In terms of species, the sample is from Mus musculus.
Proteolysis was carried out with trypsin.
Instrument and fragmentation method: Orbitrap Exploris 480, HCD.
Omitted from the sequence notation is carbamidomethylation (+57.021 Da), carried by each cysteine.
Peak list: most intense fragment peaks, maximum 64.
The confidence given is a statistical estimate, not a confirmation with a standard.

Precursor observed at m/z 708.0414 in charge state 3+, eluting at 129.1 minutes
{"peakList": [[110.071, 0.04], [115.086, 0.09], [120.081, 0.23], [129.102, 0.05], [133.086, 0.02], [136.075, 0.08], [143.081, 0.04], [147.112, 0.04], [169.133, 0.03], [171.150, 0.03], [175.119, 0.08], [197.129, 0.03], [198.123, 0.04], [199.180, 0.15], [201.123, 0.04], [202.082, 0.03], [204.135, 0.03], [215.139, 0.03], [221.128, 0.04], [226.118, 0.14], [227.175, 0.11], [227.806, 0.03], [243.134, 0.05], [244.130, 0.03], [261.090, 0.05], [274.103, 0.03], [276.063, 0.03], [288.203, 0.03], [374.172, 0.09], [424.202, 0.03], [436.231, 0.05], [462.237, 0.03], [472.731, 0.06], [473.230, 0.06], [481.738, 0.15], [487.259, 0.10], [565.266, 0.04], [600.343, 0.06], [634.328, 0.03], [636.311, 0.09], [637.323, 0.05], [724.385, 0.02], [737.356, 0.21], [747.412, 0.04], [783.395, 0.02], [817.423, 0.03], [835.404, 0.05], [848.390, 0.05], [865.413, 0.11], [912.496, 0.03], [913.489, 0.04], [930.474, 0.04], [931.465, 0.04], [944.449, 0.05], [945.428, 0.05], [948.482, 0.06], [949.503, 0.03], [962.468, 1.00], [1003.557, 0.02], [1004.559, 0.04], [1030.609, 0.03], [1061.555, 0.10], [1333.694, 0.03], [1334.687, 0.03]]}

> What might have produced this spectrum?
1) IIMELFSNIVPQTAENFR (99%)

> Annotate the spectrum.
120.081  Imm-F
169.133  int(VP-CO)
175.119  y1
197.129  int(VP)
198.123  int(PQ-CO)
199.180  a2
202.082  int(SN)
215.139  int(EL-CO)
226.118  int(PQ)
227.175  b2
243.134  int(EL)
261.090  int(ME)
374.172  int(IME)
424.202  y7-H2O 2+
436.231  y3
462.237  int(LFSN)
472.731  y8-H2O 2+
473.230  y8-NH3 2+
481.738  y8 2+
487.259  b4
565.266  y4
600.343  b5
636.311  y5
737.356  y6
747.412  b6
848.390  y7-NH3
865.413  y7
930.474  b8-H2O
931.465  b8-NH3
944.449  y8-H2O
948.482  b8
962.468  y8
1061.555  prec 2+